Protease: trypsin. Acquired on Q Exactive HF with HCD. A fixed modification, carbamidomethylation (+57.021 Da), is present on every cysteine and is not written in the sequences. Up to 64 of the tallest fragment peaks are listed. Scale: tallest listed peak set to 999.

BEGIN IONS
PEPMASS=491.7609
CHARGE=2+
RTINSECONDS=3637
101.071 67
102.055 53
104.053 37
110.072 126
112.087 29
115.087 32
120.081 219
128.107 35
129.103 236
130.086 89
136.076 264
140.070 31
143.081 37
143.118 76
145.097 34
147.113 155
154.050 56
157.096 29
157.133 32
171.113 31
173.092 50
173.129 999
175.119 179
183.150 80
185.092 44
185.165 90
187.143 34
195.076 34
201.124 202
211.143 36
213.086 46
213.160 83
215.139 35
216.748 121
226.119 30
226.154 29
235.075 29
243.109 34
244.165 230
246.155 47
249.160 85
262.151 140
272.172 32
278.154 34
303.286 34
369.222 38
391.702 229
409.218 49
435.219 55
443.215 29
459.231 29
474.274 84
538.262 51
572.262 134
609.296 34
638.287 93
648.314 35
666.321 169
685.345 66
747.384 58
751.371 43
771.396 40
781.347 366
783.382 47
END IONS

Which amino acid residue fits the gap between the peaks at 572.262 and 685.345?
The step is 113.083; leucine or isoleucine (L/I) has residue mass 113.084 and matches it.

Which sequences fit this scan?
LSPLEHMR (prob. 0.99)

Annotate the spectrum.
- 102.06: imm(E)
- 104.05: imm(M)
- 110.07: imm(H)
- 112.09: imm(R-NH3)
- 173.13: a2
- 175.12: y1
- 201.12: b2
- 391.70: y6++
- 435.22: y7++
- 443.22: y3
- 572.26: y4
- 685.35: y5

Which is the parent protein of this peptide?
Rho GTPase-activating protein 44 (ARHGAP44, Q17R89), residues 792 to 799.

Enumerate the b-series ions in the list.
b2.

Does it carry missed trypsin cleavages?
Zero.